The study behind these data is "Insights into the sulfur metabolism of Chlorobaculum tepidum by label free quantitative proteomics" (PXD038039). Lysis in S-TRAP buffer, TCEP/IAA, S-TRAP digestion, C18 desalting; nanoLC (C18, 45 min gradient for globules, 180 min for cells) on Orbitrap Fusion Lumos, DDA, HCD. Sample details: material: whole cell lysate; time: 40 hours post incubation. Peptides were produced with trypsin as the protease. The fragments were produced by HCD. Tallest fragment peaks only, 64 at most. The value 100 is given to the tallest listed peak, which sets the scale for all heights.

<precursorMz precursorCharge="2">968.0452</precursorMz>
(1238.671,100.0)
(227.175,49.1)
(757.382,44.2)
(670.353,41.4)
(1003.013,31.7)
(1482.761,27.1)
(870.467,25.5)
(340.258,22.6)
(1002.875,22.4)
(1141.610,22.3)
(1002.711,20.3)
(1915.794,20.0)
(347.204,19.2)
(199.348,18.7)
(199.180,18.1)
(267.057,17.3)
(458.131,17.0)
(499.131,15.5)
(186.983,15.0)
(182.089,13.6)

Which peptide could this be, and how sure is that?
LLILDEPTAVLSPPETAR, probability 99%

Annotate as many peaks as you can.
y3 347.204, y6 670.353, y7 757.382, y8 870.467, y11 1141.610, y12 1238.671, b2 227.175, b3 340.258, a2 199.180

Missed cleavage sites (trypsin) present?
No missed cleavages.

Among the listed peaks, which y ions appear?
y3, y6, y7, y8, y11 and y12.